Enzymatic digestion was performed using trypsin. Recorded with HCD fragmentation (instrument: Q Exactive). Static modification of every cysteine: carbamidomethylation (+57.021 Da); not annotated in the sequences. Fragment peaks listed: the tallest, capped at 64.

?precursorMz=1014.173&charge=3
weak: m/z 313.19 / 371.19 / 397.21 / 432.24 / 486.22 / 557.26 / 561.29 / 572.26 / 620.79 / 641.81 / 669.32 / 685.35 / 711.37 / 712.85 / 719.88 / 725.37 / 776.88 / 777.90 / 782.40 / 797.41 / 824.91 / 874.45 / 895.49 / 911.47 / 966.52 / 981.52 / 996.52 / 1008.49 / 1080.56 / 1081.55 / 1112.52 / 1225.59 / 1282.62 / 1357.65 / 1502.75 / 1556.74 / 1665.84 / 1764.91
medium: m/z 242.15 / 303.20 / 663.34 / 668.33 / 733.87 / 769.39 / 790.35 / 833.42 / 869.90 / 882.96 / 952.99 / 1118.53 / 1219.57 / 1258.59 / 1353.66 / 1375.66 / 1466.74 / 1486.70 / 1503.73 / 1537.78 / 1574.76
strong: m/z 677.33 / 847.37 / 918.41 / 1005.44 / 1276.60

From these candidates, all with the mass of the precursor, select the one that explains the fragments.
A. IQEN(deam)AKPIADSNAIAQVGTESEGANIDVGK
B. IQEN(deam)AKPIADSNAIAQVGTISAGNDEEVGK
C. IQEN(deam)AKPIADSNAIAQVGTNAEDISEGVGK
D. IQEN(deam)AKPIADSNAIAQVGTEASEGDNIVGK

B, IQEN(deam)AKPIADSNAIAQVGTISAGNDEEVGK.

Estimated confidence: very strong, 99%
Assigned peaks: 242.15 b2, 303.20 y3, 313.19 internal IAQ, 371.19 b3, 397.21 internal PIAD, 432.24 y4, 486.22 b4, 557.26 b5, 561.29 y5, 641.81 b12++, 668.33 b6-NH3, 677.33 b13++, 685.35 b6, 733.87 b14++, 769.39 b15++, 782.40 b7, 790.35 y7, 824.91 b16-NH3++, 833.42 b16++, 847.37 y8, 882.96 b17++, 895.49 b8, 911.47 b18++, 918.41 y9, 952.99 b19-H2O++, 966.52 b9, 1005.44 y10, 1008.49 parent-NH3+++, 1081.55 b10, 1118.53 y11, 1219.57 y12, 1258.59 y13-H2O, 1276.60 y13, 1282.62 b12, 1353.66 b13, 1357.65 y14-H2O, 1375.66 y14, 1466.74 b14, 1486.70 y15-NH3, 1503.73 y15, 1537.78 b15, 1556.74 y16-H2O, 1574.76 y16, 1665.84 b16, 1764.91 b17